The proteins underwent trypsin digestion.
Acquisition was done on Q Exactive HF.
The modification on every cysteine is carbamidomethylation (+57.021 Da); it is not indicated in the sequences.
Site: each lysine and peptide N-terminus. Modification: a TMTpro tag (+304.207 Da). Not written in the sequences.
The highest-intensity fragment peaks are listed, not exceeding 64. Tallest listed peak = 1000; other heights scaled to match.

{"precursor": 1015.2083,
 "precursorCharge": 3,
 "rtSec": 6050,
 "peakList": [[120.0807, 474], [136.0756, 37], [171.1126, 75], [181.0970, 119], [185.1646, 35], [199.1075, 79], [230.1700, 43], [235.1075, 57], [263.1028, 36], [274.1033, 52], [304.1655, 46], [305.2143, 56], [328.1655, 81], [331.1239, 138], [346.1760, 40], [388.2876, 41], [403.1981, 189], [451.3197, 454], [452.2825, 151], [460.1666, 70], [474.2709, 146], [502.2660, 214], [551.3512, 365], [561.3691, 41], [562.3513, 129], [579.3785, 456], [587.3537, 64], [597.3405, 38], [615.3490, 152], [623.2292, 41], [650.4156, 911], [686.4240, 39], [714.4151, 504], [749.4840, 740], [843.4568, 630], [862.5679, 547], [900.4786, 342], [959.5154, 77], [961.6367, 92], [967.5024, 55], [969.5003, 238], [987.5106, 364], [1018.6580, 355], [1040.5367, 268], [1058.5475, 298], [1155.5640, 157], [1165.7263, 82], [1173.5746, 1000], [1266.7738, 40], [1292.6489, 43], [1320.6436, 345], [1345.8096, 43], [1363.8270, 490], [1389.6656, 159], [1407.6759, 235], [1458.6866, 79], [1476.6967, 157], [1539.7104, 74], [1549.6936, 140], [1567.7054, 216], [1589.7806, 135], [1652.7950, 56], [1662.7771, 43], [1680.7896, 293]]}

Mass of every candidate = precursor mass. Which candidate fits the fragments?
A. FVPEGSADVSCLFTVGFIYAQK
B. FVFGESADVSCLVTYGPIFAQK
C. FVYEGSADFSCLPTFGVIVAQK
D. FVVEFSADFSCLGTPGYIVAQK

The answer is C.

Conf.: 99%
Fragment annotation: 451.3197 is y1 +K, 579.3785 is y2 +Q, 650.4156 is y3 +A, 749.4840 is y4 +V, 862.5679 is y5 +I, 961.6367 is y6 +V, 1018.6580 is y7 +G, 1165.7263 is y8 +F, 1266.7738 is y9 +T, 1363.8270 is y10 +P, 452.2825 is b1 +F, 551.3512 is b2 +V, 714.4151 is b3 +Y, 843.4568 is b4 +E, 900.4786 is b5 +G, 987.5106 is b6 +S, 1058.5475 is b7 +A, 1173.5746 is b8 +D, 1320.6436 is b9 +F, 1407.6759 is b10 +S, 1567.7054 is b11 +C, 1680.7896 is b12 +L, 561.3691 is y2-H2O, 562.3513 is y2-NH3, 1345.8096 is y10-H2O, 969.5003 is b6-H2O, 1040.5367 is b7-H2O, 1155.5640 is b8-H2O, 1389.6656 is b10-H2O, 1549.6936 is b11-H2O, 1662.7771 is b12-H2O, 686.4240 is a3, 959.5154 is a6, 1292.6489 is a9, 1539.7104 is a11, 1652.7950 is a12, 171.1126 is int(VA), 181.0970 is int(PT-H2O), 199.1075 is int(PT), 235.1075 is int(FS), 263.1028 is int(DF), 274.1033 is int(EGS), 304.1655 is int(FGV), 328.1655 is int(PTF-H2O), 331.1239 is int(GSAD), 346.1760 is int(PTF), 403.1981 is int(PTFG), 502.2660 is int(PTFGV), 615.3490 is int(PTFGVI), 120.0807 is imm(F), 136.0756 is imm(Y), 305.2143 is intact tag